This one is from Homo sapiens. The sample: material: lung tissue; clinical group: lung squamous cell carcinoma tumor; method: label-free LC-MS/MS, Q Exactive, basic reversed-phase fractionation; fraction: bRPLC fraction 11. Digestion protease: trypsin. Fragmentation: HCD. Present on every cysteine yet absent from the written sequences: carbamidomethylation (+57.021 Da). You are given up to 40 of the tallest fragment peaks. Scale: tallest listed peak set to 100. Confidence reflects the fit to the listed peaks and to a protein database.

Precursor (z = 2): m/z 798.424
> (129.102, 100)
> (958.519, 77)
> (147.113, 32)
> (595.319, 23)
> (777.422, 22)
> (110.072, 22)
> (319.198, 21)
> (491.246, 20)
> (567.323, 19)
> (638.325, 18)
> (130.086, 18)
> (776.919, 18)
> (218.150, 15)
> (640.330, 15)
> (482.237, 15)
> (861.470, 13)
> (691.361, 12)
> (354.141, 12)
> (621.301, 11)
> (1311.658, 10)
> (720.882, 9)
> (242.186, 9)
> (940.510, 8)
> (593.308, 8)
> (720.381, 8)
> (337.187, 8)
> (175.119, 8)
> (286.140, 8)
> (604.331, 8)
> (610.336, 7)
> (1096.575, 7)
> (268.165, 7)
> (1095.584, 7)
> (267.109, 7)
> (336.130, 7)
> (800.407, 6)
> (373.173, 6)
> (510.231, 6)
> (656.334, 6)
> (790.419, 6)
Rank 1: [Carbamyl]-IKSEHPGLSIGDTAK (very strong, 99%)
Modifications: carbamylation on the N-terminus | Explained intensity: 75% | Cleavages seen: 11 of 14 | Protein: High mobility group protein B2 (HMGB2, P26583) | Taxon: Homo sapiens | Residues whose order the peaks leave open: S3-E4, G7-L8, G11-D12
What each peak is: 147.113 is y1, 218.150 is y2, 319.198 is y3, 491.246 is y5, 604.331 is y6, 691.361 is y7, 861.470 is y9, 958.519 is y10, 1095.584 is y11, 1311.658 is y13, 656.334 is y13²⁺, 720.381 is y14²⁺, 638.325 is b5, 130.086 is y1-NH3, 940.510 is y10-H2O, 268.165 is b2-NH3, 621.301 is b5-NH3, 129.102 is a1, 267.109 is int. EH, 286.140 is int. IGD, 336.130 is int. SEH-H2O, 354.141 is int. SEH, 373.173 is int. SIGD, 482.237 is int. KSEH, 110.072 is Imm-H, 720.882 is y14²⁺ M+1